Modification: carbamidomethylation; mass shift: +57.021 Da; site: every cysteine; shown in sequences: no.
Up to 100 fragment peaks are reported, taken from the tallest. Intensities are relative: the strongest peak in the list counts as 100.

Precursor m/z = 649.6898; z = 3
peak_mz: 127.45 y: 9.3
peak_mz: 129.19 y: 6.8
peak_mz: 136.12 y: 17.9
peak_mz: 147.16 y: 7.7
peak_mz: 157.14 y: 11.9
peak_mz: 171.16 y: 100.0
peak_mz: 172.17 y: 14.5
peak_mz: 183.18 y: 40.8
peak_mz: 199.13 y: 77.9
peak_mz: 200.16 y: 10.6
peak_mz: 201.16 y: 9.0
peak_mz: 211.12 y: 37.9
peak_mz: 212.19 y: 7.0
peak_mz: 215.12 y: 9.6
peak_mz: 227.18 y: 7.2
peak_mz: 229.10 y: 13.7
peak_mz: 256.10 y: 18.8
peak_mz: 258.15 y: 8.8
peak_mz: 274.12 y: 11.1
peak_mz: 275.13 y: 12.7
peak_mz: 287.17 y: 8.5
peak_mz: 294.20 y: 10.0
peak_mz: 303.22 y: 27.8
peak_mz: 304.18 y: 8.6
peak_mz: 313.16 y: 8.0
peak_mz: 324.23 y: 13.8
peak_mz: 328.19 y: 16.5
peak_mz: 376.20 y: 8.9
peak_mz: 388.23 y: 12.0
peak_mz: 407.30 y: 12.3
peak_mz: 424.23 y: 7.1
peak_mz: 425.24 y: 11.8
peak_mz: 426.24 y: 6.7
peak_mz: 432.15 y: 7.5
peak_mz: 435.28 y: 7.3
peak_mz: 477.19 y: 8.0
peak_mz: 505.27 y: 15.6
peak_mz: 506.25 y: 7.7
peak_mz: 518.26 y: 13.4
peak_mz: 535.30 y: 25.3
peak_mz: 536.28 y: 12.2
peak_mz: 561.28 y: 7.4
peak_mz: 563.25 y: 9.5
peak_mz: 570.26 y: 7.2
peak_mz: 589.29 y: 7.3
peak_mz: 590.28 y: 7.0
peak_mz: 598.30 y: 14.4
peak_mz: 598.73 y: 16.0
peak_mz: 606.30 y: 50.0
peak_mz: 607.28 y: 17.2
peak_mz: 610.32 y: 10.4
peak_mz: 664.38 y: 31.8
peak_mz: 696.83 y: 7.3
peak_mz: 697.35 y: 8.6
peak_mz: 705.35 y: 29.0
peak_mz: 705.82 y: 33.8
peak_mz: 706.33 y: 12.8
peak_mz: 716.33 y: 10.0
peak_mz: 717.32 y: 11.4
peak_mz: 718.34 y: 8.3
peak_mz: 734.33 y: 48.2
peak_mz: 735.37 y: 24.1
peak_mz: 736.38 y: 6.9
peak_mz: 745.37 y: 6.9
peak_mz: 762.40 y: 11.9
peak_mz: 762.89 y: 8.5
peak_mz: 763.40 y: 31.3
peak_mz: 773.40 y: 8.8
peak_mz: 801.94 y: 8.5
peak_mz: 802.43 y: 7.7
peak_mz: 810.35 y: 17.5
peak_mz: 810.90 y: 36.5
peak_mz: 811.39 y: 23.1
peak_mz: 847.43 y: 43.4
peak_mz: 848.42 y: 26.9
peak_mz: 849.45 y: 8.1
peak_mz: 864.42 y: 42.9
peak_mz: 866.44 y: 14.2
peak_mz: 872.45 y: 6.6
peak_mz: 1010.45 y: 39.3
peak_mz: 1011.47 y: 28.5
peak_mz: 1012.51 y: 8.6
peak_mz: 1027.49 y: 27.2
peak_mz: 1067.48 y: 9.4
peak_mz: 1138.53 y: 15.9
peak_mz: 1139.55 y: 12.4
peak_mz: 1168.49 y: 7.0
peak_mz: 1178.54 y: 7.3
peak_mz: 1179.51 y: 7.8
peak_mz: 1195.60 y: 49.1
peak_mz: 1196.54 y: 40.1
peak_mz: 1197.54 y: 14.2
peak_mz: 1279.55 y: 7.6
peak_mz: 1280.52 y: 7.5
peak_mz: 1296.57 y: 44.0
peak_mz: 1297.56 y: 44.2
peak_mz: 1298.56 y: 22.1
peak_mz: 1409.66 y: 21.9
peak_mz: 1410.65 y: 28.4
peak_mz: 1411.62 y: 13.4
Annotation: 171.16 (a2), 199.13 (b2), 606.30 (y5), 1195.60 (y10), 734.33 (y6), 1297.56 (y11 iso1), 1296.57 (y11), 847.43 (y7), 1196.54 (y10 iso1), 1010.45 (y8), 810.90 (y14²⁺), 705.82 (y12²⁺), 1011.47 (y8 iso1), 303.22 (y2), 848.42 (y7 iso1), 735.37 (y6 iso1), 1409.66 (y12), 136.12 (imm. Y), 328.19 (b3), 1138.53 (y9), 505.27 (y4), 598.30 (y10²⁺ or b11-H2O²⁺), 1139.55 (y9 iso1), 407.30 (b4-H2O), 762.40 (y13²⁺), 425.24 (b4), 717.32 (y6-NH3), 716.33 (y6-H2O), 147.16 (y1), 1279.55 (y11-NH3), 1280.52 (y11-NH3 iso1), 1178.54 (y10-NH3), 570.26 (y9²⁺), 424.23 (y7²⁺)
Best match: VVEPILTGQYLQTSDRK
Assignment confidence: 0.99
Runners-up: n/a
Modified residues: none; Chemical formula: C86H143N23O28; Monoisotopic mass: 1946.0473 Da; Precursor error: +0.1 ppm; Species: Trichodesmium erythraeum; Precursor neutral mass: 1946.048 Da; Order not fixed by the main ion series: S14-D15

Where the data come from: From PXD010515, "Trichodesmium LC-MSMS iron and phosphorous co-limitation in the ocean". The sample originates from Trichodesmium erythraeum IMS101. Recorded for this sample: strain: IMS101. Digestion protease: trypsin. Source instrument: Orbitrap Fusion. Low-resolution MS/MS; allow 0.5 m/z on fragment masses.